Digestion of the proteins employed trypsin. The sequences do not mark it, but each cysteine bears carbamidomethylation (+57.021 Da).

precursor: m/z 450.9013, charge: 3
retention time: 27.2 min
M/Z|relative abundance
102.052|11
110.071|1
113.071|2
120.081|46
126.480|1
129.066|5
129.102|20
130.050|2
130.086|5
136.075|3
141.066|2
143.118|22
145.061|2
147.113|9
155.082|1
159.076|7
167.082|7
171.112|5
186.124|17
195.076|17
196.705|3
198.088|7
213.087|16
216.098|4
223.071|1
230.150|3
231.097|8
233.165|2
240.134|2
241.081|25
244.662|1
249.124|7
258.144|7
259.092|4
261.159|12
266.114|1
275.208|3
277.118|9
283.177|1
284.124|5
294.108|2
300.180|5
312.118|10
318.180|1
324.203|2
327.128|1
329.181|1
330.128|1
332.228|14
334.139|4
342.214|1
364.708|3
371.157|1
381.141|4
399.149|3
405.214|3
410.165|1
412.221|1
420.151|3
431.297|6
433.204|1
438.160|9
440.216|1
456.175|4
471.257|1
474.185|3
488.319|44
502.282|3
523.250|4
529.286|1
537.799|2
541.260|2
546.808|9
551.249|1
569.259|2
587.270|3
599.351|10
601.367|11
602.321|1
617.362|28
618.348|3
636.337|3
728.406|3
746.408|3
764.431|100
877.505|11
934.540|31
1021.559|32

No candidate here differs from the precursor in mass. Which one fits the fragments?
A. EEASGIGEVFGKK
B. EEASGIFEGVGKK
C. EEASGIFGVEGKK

B, namely EEASGIFEGVGKK. Matched b and y fragment ions: 12 for A, 16 for B and 13 for C.

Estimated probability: 99%
Peak labels:
y1 147.113
y2 275.208
y3 332.228
y4 431.297
y5 488.319
y5++ 244.662
y6 617.362
y7 764.431
y8 877.505
y9 934.540
y10 1021.559
y11++ 546.808
b2 259.092
b3 330.128
b5 474.185
b6 587.270
y1-H2O 129.102
y1-NH3 130.086
y6-H2O 599.351
y6-H2O++ 300.180
y7-H2O 746.408
y10-H2O++ 502.282
y11-H2O++ 537.799
y12-H2O++ 602.321
b2-H2O 241.081
b3-H2O 312.118
b4-H2O 399.149
b5-H2O 456.175
b6-H2O 569.259
a2 231.097
int. AS-H2O 141.066
int. GI-CO 143.118
int. SG 145.061
int. AS 159.076
int. GI 171.112
int. GK 186.124
int. ASG-H2O 198.088
int. ASG 216.098
int. IF-CO 233.165
int. SGI-H2O 240.134
int. FE-CO 249.124
int. SGI 258.144
int. IF 261.159
int. FE 277.118
int. GIF 318.180
int. ASGI 329.181
int. FEG 334.139
int. GVGK 342.214
int. SGIF 405.214
int. FEGV 433.204
F immonium 120.081